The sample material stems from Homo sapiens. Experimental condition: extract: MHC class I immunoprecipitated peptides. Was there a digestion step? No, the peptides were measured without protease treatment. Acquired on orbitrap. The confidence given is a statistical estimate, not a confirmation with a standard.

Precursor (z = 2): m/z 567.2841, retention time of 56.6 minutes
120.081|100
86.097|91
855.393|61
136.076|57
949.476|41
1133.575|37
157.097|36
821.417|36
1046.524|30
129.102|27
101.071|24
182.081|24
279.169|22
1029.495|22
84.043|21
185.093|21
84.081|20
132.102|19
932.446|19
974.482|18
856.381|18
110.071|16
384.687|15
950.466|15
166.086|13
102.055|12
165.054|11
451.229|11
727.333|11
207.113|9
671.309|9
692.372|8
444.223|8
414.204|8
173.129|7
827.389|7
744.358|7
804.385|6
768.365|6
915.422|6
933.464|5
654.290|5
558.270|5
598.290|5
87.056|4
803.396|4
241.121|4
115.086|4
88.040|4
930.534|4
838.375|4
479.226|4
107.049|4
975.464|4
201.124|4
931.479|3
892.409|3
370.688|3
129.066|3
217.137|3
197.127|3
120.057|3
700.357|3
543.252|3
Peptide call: SPQEREQFL - 99%
Calculated mass: 1132.5513 Da
Mass error: +2.1 ppm
Matched intensity: 60%
Backbone bonds with an ion: 8 of 8
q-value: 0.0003
Protein match: L-dopachrome tautomerase (DCT, P40126)
Protein positions: 134-142
Taxon: Homo sapiens
Observed mass: 1132.554 Da
Peaks accounted for:
* 84.043 = imm(E-H2O)
* 86.097 = imm(L/I)
* 101.071 = imm(Q)
* 102.055 = imm(E)
* 120.081 = imm(F)
* 132.102 = y1
* 157.097 = a2
* 185.093 = b2
* 279.169 = y2
* 543.252 = int. QERE
* 558.270 = precursor-H2O 2+
* 598.290 = b5
* 692.372 = y5
* 727.333 = b6
* 768.365 = int. PQEREQ
* 803.396 = y6-H2O
* 804.385 = y6-NH3
* 821.417 = y6
* 838.375 = b7-NH3
* 855.393 = b7
* 931.479 = y7-H2O
* 932.446 = y7-NH3
* 949.476 = y7
* 1029.495 = y8-NH3
* 1046.524 = y8